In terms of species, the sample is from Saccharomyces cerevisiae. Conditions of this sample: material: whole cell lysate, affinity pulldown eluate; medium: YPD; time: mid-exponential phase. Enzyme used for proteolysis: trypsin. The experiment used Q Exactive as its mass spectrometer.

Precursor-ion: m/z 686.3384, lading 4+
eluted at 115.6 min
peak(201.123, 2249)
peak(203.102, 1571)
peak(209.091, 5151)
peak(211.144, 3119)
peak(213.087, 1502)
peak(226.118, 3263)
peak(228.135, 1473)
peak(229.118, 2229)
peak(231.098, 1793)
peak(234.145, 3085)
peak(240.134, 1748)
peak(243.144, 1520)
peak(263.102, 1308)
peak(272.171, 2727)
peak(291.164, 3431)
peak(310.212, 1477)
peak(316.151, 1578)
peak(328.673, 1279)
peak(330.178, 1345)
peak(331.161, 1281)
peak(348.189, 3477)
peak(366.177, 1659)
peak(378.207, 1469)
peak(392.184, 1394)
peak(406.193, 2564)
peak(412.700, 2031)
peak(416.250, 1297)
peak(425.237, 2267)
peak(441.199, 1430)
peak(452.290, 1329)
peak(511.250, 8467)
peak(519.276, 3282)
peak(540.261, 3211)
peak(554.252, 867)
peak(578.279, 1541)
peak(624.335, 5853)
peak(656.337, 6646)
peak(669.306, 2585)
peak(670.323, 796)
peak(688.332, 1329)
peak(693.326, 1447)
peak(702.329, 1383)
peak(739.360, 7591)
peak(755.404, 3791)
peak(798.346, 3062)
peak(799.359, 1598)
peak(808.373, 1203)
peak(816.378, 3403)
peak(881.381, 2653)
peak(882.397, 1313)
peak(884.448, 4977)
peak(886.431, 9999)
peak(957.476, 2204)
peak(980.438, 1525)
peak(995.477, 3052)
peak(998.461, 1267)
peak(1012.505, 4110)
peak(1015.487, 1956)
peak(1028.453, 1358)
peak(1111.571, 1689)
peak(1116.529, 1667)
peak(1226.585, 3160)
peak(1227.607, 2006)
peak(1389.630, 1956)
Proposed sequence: NKSDELHLDTSYLDVQEVHIDGSK [confident]
Calculated monoisotopic mass: 2741.3144 Da | Precursor error: +3.7 ppm | Explained intensity: 37% | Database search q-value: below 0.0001 | Precursor neutral mass: 2741.324 Da | Stretches of unproven order: N1-K2, D4-H7, L8-Y12, S23-K24
Ions assigned:
| m/z | ion |
|---|---|
| 656.337 | y(6) |
| 884.448 | y(8) |
| 1012.505 | y(9) |
| 755.404 | y(7) |
| 291.164 | y(3) |
| 816.378 | b(14)(2+) |
| 519.276 | y(5) |
| 226.118 | b(2)-NH3 |
| 1226.585 | y(11) |
| 234.145 | y(2) |
| 995.477 | y(9)-NH3 |
| 406.193 | y(4) |
| 412.700 | b(7)(2+) |
| 1111.571 | y(10) |
| 366.177 | internal HLD |
| 243.144 | b(2) |
| 378.207 | y(7)(2+) |
| 693.326 | b(12)-H2O(2+) |
| 392.184 | internal YLD |
| 702.329 | b(12)(2+) |
| 330.178 | b(3) |
| 331.161 | internal KSD |
| 328.673 | y(6)(2+) |